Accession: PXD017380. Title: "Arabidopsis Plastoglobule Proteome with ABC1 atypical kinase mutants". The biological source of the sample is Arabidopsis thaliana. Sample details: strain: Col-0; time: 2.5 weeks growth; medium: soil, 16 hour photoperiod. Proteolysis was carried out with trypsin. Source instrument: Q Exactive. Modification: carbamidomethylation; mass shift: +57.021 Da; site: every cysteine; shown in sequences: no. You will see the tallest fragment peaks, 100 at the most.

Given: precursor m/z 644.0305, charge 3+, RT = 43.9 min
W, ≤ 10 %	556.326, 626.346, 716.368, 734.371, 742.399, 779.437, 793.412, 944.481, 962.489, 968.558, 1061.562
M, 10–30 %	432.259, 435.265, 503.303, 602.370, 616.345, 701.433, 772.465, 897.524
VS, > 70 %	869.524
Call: LEVTLGEYGVPAVVAAVSR
Probability: 99%
Mods: none; Mass error: +6.5 ppm; Bond coverage: 9 of 18; Residues the ladder does not order: L1-L5, G6-E7, Y8-G9, A16-R19
Fragment annotation: y4 = 432.259; y9 2+ = 435.265; y5 = 503.303; b5 = 556.326; y6 = 602.370; y7 = 701.433; b7 = 742.399; y8 = 772.465; y9 = 869.524; b9-H2O = 944.481; b9 = 962.489; b10 = 1061.562